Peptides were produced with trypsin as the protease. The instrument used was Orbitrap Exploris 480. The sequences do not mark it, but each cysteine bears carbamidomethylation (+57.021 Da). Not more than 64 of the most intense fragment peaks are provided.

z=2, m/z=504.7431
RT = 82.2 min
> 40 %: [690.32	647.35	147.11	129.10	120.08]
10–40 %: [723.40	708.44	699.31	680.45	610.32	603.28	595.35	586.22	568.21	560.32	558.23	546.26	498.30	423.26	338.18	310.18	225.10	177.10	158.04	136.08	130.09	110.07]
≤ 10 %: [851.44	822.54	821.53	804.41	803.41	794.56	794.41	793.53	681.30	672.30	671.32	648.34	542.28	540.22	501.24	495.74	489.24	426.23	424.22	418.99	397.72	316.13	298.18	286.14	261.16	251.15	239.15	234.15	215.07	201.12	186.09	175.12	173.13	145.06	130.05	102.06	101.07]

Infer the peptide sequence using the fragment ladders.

The precursor m/z of 504.7431 at charge 2+ translates to a neutral mass of 1007.472 Da.

y fragments, read from the C-terminus, starting with one water and one proton (19.018):
y1 147.11: +128.09 = K
y2 310.18: +163.07 = Y
y3 423.26: +113.08 = L/I
y4 560.32: +137.06 = H
y5 647.35: +87.03 = S
y6 794.41: +147.06 = F
y7 851.44: +57.03 = G
Subtract the last y ion from the whole peptide (MH+): 157.04 = E with the terminal +27.99

Start at 1.007 (a proton) and follow the b series from the N-terminus:
b1 158.04: +157.03 = E with the terminal +27.99
b2 215.07: +57.03 = G
b? 586.22: +371.15 = a gap that this step does not resolve
b? 699.31: +113.09 = L/I
Taking water and the last b ion from MH+ leaves 291.16 = possibly K + Y (order not shown)

The spectrum is assigned to [+27.9949]-EGFSHLYK, calculated mass 1007.471 Da. The steps do not tell L from I, so the letters chosen there are not shown by the ladders.

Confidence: 90%
Identified fragments:
immonium E: 102.06
immonium H: 110.07
immonium F: 120.08
y1-H2O: 129.10
a1: 130.05
y1-NH3: 130.09
immonium Y: 136.08
y1: 147.11
b1: 158.04
b2: 215.07
internal SH: 225.10
internal HL: 251.15
y2: 310.18
internal SHL: 338.18
y6^2: 397.72
y3: 423.26
y7^2: 426.23
precursor-H2O^2: 495.74
a5: 558.23
y4: 560.32
b5-H2O: 568.21
b5: 586.22
y5: 647.35
a6: 671.32
b6-H2O: 681.30
b6: 699.31
y6: 794.41
y7: 851.44